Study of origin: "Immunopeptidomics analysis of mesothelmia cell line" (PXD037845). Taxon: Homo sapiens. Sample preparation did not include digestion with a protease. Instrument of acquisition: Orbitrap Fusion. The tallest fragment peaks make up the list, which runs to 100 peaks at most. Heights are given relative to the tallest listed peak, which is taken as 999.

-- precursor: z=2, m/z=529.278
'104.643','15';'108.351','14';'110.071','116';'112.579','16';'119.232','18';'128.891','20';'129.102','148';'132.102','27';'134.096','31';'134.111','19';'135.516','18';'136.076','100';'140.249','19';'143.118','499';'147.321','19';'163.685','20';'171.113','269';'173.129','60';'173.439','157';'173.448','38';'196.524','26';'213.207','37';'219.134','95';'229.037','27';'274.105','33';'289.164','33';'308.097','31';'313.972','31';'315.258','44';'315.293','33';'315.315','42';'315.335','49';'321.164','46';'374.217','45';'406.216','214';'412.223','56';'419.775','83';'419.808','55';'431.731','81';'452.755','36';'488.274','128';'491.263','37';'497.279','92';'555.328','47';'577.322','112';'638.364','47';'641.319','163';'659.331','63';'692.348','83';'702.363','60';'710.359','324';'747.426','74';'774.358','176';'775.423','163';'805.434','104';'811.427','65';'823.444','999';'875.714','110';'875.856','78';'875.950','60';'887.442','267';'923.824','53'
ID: AVLDRM[Oxidation]HSL, probability 99%
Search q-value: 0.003 | Protein: Coatomer subunit alpha (COPA, P53621) | Location: 427-435 | Taxon: Homo sapiens
Assigned peaks: [(132.102, "y1"), (219.134, "y2"), (659.331, "y5"), (774.358, "y6"), (887.442, "y7"), (171.113, "b2"), (555.328, "b5"), (702.363, "b6"), (641.319, "y5-H2O"), (321.164, "y5-H2O++"), (710.359, "y6-CH4SO"), (823.444, "y7-CH4SO"), (638.364, "b6-CH4SO"), (775.423, "b7-CH4SO"), (143.118, "a2"), (497.279, "parent-CH4SO++"), (110.071, "immonium H")]